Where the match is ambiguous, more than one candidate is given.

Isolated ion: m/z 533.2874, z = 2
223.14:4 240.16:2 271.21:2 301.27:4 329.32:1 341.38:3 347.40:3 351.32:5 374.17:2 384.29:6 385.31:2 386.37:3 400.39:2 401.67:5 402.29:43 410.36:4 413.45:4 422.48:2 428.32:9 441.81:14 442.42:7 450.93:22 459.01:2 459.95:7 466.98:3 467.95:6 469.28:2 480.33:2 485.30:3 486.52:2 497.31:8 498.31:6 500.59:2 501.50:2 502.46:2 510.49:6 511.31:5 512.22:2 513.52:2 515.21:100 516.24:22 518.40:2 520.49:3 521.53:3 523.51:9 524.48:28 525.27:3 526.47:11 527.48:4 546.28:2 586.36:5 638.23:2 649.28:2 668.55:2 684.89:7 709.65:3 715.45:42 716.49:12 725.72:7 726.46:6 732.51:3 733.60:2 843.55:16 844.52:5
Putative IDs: {"RALSTGEKGF": 0.99}
PTMs: none; Molecular formula: C46H76N14O15; Monoisotopic mass: 1064.5615 Da; Error: -1.1 ppm; Matched intensity: 33%; Stretches of unproven order: R1-L3, T5-G6
Labelled peaks:
715.45 b7
524.48 precursor-H2O++
450.93 b9++
843.55 b8
441.81 b9-H2O++
716.49 b7 13C
428.32 b4
351.32 y3
586.36 b6
844.52 b8 13C
223.14 y2
410.36 b4-H2O
341.38 b3
480.33 y4
400.39 a4

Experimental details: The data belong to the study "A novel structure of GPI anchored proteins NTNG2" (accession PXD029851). In terms of species, the sample is from Homo sapiens. The study examines which ethanolamine-phosphate on the GPI glycan (on the second or third mannose) bridges the GPI-anchored protein NTNG2. HA-tagged NTNG2 expressed in Expi293F cells was released by PI-PLC, purified, and its C-terminal GPI-linked peptide was characterised by LC-MS/MS. A single run is deposited. The sample: strain: Expi293F; material: purified protein from PI-PLC-released cell supernatant; genotype: transient expression of HA-NTNG2; extract: HA affinity purification, in-gel chymotrypsin digest. Enzyme: chymotrypsin. Which instrument? LTQ Orbitrap Velos. Fragments were measured at unit resolution, so match them within 0.5 m/z.